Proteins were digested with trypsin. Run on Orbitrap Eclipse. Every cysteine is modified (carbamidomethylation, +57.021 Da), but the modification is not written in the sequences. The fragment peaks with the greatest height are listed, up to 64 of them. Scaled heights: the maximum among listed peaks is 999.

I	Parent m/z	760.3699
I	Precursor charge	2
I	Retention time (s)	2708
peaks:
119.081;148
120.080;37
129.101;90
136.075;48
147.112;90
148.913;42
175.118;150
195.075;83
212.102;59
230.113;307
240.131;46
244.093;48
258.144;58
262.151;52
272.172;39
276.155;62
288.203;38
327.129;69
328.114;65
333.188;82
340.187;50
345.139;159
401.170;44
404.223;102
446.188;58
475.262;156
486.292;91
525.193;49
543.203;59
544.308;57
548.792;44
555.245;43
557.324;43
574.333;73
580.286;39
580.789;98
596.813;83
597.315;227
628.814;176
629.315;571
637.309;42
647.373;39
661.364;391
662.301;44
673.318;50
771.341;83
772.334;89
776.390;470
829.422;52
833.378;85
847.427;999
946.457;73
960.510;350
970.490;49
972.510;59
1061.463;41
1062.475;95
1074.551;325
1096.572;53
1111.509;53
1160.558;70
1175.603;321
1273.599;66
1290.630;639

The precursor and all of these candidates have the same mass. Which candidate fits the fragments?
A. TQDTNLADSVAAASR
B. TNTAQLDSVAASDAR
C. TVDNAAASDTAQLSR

TQDTNLADSVAAASR, option A. b and y ions matched to peaks: 17 for A, 3 for B and 3 for C.

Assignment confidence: 0.99
Marked peaks: [(175.118, "y1"), (212.102, "b2-H2O"), (230.113, "b2"), (244.093, "int. QD"), (258.144, "int. SVA"), (262.151, "y2"), (327.129, "b3-H2O"), (328.114, "b3-NH3"), (333.188, "y3"), (345.139, "b3"), (404.223, "y4"), (446.188, "b4"), (475.262, "y5"), (543.203, "b5-NH3"), (574.333, "y6"), (637.309, "y13-NH3 2+"), (661.364, "y7"), (673.318, "b6"), (776.390, "y8"), (829.422, "y9-H2O"), (847.427, "y9"), (960.510, "y10"), (1074.551, "y11"), (1175.603, "y12"), (1273.599, "y13-NH3"), (1290.630, "y13")]